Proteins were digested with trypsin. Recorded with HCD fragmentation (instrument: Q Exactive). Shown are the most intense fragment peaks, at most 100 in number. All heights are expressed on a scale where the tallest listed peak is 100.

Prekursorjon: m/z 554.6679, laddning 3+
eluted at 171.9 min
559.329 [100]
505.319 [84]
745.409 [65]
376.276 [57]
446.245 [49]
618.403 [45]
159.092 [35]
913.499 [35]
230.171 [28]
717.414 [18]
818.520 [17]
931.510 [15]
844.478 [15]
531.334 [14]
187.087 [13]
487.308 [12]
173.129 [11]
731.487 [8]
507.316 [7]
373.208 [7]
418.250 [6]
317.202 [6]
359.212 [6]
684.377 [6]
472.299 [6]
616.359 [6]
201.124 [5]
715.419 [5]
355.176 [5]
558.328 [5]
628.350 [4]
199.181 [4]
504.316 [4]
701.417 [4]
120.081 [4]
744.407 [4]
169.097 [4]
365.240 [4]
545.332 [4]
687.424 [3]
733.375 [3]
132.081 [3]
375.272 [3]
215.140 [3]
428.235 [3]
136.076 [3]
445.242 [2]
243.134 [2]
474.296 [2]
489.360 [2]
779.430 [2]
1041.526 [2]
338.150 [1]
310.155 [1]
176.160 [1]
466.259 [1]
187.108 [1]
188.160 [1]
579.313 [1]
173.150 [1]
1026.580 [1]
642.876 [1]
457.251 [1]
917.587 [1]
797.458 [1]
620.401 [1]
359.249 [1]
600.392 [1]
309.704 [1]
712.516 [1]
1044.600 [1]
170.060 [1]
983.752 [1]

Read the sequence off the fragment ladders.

Precursor: m/z 554.6679; charge: 3+; neutral mass: 1660.982 Da.

y-ion series, C-terminus onward, starting at 19.018 (water plus a proton):
y1 376.276: +357.258 = K(+229.16)
y2 505.319: +129.043 = E
y3 618.403: +113.084 = L/I
y4 731.487: +113.084 = L/I
y5 818.520: +87.033 = S
y6 917.587: +99.067 = V
The gap from the last y ion to the whole peptide (MH+) is 744.40, which corresponds to a gap, left open

b ladder (N-terminus first), start = proton (1.007):
b1 317.202: +316.195 = S with the terminal +229.16
b2 446.245: +129.043 = E
b3 559.329: +113.084 = L/I
b4 745.409: +186.080 = W
b5 844.478: +99.069 = V
b6 931.510: +87.032 = S
b7 1044.600: +113.090 = L/I
Gap from the last b ion to MH+ - H2O: 599.38 = a gap, left open

We match the spectrum to (+229.16)-SELWVSLIEK(+229.16), calculated mass 1660.981 Da. These steps cannot tell L from I.

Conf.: 99%
Assignments: 559.329 (b3), 505.319 (y2), 745.409 (b4), 376.276 (y1), 446.245 (b2), 618.403 (y3), 159.092 (W immonium), 913.499 (b6-H2O), 230.171 (tag ion), 717.414 (a4), 818.520 (y5), 931.510 (b6), 844.478 (b5), 531.334 (a3), 487.308 (y2-H2O), 173.129 (internal SL-CO), 731.487 (y4), 418.250 (a2), 317.202 (b1), 201.124 (internal SL), 169.097 (internal VS-H2O), 215.140 (internal EL-CO), 428.235 (b2-H2O), 243.134 (internal EL), 187.108 (internal VS), 1026.580 (b7-H2O), 917.587 (y6), 359.249 (y1-NH3), 600.392 (y3-H2O), 309.704 (y3++), 1044.600 (b7)
Looks chimeric with: (+229.16)-ELPDLEDLMK(+229.16) (3+), giving 472.299 (b2), 507.316 (y2), 620.401 (y3), 684.377 (b4), 797.458 (b5), 1041.526 (b7)